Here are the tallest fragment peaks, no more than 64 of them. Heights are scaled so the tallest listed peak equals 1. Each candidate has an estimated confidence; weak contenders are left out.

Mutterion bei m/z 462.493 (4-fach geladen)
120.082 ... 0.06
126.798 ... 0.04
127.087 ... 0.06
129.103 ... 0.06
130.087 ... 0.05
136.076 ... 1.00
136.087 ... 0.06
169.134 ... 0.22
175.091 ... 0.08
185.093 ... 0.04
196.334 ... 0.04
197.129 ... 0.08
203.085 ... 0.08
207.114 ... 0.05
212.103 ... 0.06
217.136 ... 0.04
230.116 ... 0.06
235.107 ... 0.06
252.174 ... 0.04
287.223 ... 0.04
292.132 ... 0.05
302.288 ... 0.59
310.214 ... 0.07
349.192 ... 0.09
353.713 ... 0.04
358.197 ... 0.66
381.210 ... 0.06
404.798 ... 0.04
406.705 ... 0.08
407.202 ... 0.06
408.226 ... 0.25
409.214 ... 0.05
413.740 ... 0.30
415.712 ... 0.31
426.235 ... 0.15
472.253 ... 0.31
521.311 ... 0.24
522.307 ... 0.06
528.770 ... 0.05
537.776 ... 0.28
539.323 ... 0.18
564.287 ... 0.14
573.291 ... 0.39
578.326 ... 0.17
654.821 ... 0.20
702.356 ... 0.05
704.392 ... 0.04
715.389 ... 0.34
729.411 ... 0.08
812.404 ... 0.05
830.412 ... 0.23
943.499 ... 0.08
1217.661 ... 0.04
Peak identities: [(129.10, "y1-H2O"), (130.09, "y1-NH3"), (136.08, "immonium Y"), (169.13, "PV-CO internal"), (175.09, "AM-CO internal"), (197.13, "PV internal"), (203.09, "AM internal"), (207.11, "YA-CO internal"), (212.10, "b2-H2O"), (230.12, "b2"), (235.11, "YA internal"), (310.21, "PVL internal"), (349.19, "y6-H2O 2+"), (358.20, "y6 2+"), (406.71, "y7-H2O 2+"), (407.20, "y7-NH3 2+"), (408.23, "b4-H2O"), (409.21, "b4-NH3"), (415.71, "y7 2+"), (426.24, "b4"), (472.25, "y8 2+"), (521.31, "b5-H2O"), (528.77, "y9-H2O 2+"), (537.78, "y9 2+"), (539.32, "b5"), (564.29, "y10-H2O 2+"), (573.29, "y10 2+"), (578.33, "y5"), (654.82, "y11 2+"), (702.36, "y12-H2O 2+"), (715.39, "y6"), (812.40, "y7-H2O"), (830.41, "y7"), (943.50, "y8")]
Rank 1: QTPVLYAMLDHSRSTK - confident
Molecular formula: C80H131N23O25S | Theoretical neutral mass: 1845.9407 Da | Bonds covered: 9 of 15 | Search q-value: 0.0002 | Organism: Homo sapiens | Neutral mass: 1845.943 Da

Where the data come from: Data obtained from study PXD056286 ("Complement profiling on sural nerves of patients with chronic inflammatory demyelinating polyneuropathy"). The sample is from Homo sapiens. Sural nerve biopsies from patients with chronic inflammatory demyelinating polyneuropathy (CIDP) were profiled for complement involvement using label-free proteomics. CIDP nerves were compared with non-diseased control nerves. Recorded for this sample: material: sural nerve. Proteins were digested with trypsin. Instrument used: Q Exactive HF. Fragmentation used: HCD.